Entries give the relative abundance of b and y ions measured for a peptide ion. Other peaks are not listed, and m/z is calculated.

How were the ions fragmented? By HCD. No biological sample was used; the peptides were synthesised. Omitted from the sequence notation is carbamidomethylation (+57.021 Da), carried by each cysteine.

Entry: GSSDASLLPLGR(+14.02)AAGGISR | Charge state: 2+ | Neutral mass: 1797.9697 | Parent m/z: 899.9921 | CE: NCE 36
145.061|1 "b2"
175.119|15 "y1"
262.151|1 "y2"
347.120|5 "b4"
375.235|1 "y3"
418.157|6 "b5"
489.278|5 "y5"
505.189|8 "b6"
534.817|8 "y11++"
560.315|4 "y6"
591.359|5 "y12++"
618.273|6 "b7"
631.352|9 "y7"
647.901|4 "y13++"
691.417|2 "y14++"
726.936|100 "y15++"
731.357|1 "b8"
784.449|7 "y16++"
827.965|2 "y17++"
1068.627|6 "y11"
1181.711|2 "y12"
1537.833|2 "b17"
1624.865|2 "b18"

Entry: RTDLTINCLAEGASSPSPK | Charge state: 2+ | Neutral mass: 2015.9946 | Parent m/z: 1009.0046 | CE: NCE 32
147.113|12 "y1"
244.166|100 "y2"
331.198|14 "y3"
373.183|28 "b3"
428.250|46 "y4"
515.282|17 "y5"
602.314|20 "y6"
673.352|13 "y7"
700.399|15 "b6"
730.373|27 "y8"
814.442|12 "b7"
930.453|20 "y10"
1087.556|17 "b9"
1158.594|27 "b10"
1287.636|32 "b11"
1317.610|18 "y13"
1344.658|12 "b12"
1415.695|12 "b13"
1502.727|18 "b14"
1589.759|40 "b15"
1773.844|27 "b17"

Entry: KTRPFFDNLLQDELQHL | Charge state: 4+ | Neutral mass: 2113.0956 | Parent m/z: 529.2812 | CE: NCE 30
132.102|3 "y1"
269.161|18 "y2"
386.251|1 "b3"
397.219|6 "y3"
441.719|4 "y7++"
446.737|3 "b7++"
503.759|50 "b8++"
510.303|10 "y4"
560.301|100 "b9++"
616.843|22 "b10++"
639.346|7 "y5"
680.872|2 "b11++"
738.386|5 "b12++"
754.373|20 "y6"
802.907|2 "b13++"
882.432|13 "y7"
892.468|1 "b7"
1006.510|3 "b8"
1119.595|2 "b9"

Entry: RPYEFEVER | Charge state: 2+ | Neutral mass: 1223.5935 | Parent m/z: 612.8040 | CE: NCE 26
175.119|100 "y1"
254.161|15 "b2"
304.162|2 "y2"
403.230|45 "y3"
417.224|2 "b3"
525.748|2 "b8++"
534.753|14 "y8++"
546.267|24 "b4"
679.341|26 "y5"
693.336|7 "b5"
808.384|6 "y6"
822.378|58 "b6"
921.446|30 "b7"
971.447|14 "y7"
1050.489|74 "b8"
1068.500|89 "y8"

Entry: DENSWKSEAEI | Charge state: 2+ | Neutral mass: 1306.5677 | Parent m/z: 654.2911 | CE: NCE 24
132.102|100 "y1"
245.077|74 "b2"
261.145|26 "y2"
332.182|14 "y3"
359.120|30 "b3"
446.152|38 "b4"
475.235|2 "y8++"
488.704|7 "b8++"
524.223|29 "b9++"
532.256|11 "y9++"
548.256|6 "y5"
588.744|53 "b10++"
632.231|14 "b5"
676.351|43 "y6"
760.326|4 "b6"
847.358|9 "b7"
862.430|47 "y7"
949.463|37 "y8"
976.401|46 "b8"
1047.438|87 "b9"
1063.505|38 "y9"
1176.480|96 "b10"

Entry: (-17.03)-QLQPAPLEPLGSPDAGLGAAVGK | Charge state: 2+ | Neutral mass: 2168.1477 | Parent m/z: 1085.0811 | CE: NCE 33
147.113|4 "y1"
204.134|29 "y2"
225.123|6 "b2"
303.203|12 "y3"
353.182|100 "b3"
374.240|9 "y4"
445.277|4 "y5"
450.235|44 "b4"
478.264|1 "y11++"
502.298|15 "y6"
521.272|25 "b5"
615.382|3 "y7"
618.325|6 "b6"
655.359|8 "y15++"
672.404|10 "y8"
731.409|1 "b7"
743.441|13 "y9"
824.949|6 "y18++"
858.468|2 "y10"
860.451|1 "b8"
908.994|1 "y20++"
955.521|25 "y11"
1042.553|7 "y12"
1099.574|14 "y13"
1212.658|2 "y14"
1309.711|48 "y15"
1311.694|8 "b13"
1438.754|4 "y16"
1648.891|10 "y18"

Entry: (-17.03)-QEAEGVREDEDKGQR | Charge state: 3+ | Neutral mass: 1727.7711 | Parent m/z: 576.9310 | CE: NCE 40
175.119|37 "y1"
241.082|42 "b2"
244.651|15 "y4++"
302.164|14 "y5++"
303.178|9 "y2"
312.119|26 "b3"
360.199|97 "y3"
366.685|5 "y6++"
424.199|3 "y7++"
441.162|3 "b4"
488.294|90 "y4"
488.720|2 "y8++"
498.183|4 "b5"
566.771|20 "y9++"
603.321|18 "y5"
616.305|10 "y10++"
644.816|100 "y11++"
709.337|36 "y12++"
732.363|12 "y6"
744.856|27 "y13++"
753.353|2 "b7"
847.390|5 "y7"
882.395|1 "b8"
976.433|6 "y8"
997.422|13 "b9"
1126.465|3 "b10"
1132.534|1 "y9"
1241.492|7 "b11"

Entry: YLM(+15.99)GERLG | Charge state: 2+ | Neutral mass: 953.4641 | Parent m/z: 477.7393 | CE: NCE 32
277.155|16 "b2"
339.666|7 "y6++"
345.224|8 "y3"
396.208|11 "y7++"
424.190|3 "b3"
474.267|5 "y4"
531.289|78 "y5"
678.324|100 "y6"
791.408|19 "y7"

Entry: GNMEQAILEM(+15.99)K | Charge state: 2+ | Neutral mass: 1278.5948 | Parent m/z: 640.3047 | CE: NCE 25
147.113|9 "y1"
172.072|59 "b2"
294.148|33 "y2"
303.112|27 "b3"
423.191|43 "y3"
424.731|3 "y7++"
432.155|23 "b4"
489.252|2 "y8++"
536.275|100 "y4"
554.772|21 "y9++"
560.213|7 "b5"
631.250|13 "b6"
649.359|48 "y5"
720.396|76 "y6"
744.334|16 "b7"
848.455|73 "y7"
857.419|6 "b8"
977.497|69 "y8"
986.461|6 "b9"
1108.538|25 "y9"
1133.497|2 "b10"

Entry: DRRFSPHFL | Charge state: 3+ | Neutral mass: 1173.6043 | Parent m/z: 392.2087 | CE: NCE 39
132.102|28 "y1"
214.622|52 "b3++"
272.135|7 "b2"
279.170|24 "y2"
288.156|14 "b4++"
331.672|69 "b5++"
374.195|3 "y6++"
380.198|52 "b6++"
416.229|3 "y3"
428.236|10 "b3"
448.728|100 "b7++"
513.282|7 "y4"
575.305|7 "b4"
662.337|3 "b5"
759.390|48 "b6"

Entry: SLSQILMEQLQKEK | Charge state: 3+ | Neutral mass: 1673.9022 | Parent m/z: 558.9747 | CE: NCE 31
147.113|5 "y1"
201.123|32 "b2"
276.155|3 "y2"
288.155|3 "b3"
404.250|6 "y3"
451.751|1 "y7++"
517.271|6 "y8++"
532.309|5 "y4"
573.813|19 "y9++"
630.355|26 "y10++"
645.393|5 "y5"
694.384|7 "y11++"
737.900|100 "y12++"
773.452|7 "y6"
902.494|13 "y7"
1033.535|21 "y8"
1146.619|16 "y9"
1259.703|6 "y10"

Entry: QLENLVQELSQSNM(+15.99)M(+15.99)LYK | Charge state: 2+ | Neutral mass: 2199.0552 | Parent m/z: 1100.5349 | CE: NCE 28
242.150|17 "b2"
310.176|39 "y2"
371.193|35 "b3"
485.235|15 "b4"
598.320|56 "b5"
697.388|49 "b6"
831.374|10 "y6"
918.406|51 "y7"
954.489|20 "b8"
1036.506|38 "y17++"
1046.464|21 "y8"
1067.573|12 "b9"
1133.497|100 "y9"
1246.581|56 "y10"
1375.623|56 "y11"
1503.682|98 "y12"
1602.750|40 "y13"

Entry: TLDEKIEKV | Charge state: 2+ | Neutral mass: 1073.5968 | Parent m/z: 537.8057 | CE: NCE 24
118.086|9 "y1"
215.139|58 "b2"
246.181|15 "y2"
330.166|15 "b3"
373.226|2 "y6++"
375.224|6 "y3"
430.740|25 "y7++"
459.209|6 "b4"
479.266|35 "b8++"
487.282|18 "y8++"
587.304|4 "b5"
616.403|10 "y5"
700.388|8 "b6"
745.445|16 "y6"
829.430|23 "b7"
860.472|100 "y7"
957.525|8 "b8"
973.556|3 "y8"